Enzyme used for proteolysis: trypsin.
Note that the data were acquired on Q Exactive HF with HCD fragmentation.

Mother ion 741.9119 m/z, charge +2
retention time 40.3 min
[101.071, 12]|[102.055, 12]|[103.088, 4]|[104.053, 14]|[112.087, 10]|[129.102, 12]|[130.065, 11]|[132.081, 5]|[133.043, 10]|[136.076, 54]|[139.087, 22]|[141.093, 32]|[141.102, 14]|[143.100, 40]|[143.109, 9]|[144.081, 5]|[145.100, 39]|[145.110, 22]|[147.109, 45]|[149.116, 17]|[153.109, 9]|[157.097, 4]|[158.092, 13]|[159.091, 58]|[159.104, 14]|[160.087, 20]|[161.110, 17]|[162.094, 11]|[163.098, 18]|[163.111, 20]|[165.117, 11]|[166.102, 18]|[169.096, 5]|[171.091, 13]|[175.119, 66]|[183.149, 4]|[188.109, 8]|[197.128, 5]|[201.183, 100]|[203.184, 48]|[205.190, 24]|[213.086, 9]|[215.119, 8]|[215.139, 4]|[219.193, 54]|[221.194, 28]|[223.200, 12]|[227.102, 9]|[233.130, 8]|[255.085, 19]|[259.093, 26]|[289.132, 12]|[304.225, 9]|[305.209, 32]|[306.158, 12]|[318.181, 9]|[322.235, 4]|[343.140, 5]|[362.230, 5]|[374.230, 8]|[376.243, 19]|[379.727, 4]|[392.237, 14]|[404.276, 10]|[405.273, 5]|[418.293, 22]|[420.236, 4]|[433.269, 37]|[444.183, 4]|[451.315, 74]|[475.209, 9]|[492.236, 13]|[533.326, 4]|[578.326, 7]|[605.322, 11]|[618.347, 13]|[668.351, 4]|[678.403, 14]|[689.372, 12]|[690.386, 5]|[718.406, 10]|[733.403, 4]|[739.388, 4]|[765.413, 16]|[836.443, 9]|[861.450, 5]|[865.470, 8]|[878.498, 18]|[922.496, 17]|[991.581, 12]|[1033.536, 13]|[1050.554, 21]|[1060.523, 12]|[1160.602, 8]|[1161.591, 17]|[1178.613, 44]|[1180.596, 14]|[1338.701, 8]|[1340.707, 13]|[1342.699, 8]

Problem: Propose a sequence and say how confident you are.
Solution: [iTRAQ8plex]-QQGFLLWMR (99%)

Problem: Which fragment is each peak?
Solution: 175.119 y1 +R; 306.158 y2 +M; 492.236 y3 +W; 605.322 y4 +L; 718.406 y5 +L; 865.470 y6 +F; 922.496 y7 +G; 1050.554 y8 +Q; 433.269 b1 +[iTRAQ8plex]-Q; 618.347 b3 +QG; 765.413 b4 +F; 878.498 b5 +L; 991.581 b6 +L; 158.092 y1-17; 289.132 y2-17; 475.209 y3-17; 1033.536 y8-17; 405.273 a1; 533.326 a2; 733.403 parent-17^2+; 318.181 GFL internal; 101.071 immonium Q; 104.053 immonium M; 112.087 immonium R-17; 159.091 immonium W; 305.209 whole tag

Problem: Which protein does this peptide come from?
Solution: NYN domain-containing protein (MAE_42840, B0JSE8), residues 74 to 82.

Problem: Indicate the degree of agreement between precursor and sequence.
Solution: Error in ppm: -1.9 (calculated m/z 741.9133).

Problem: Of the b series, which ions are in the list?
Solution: b1, b3, b4, b5 and b6.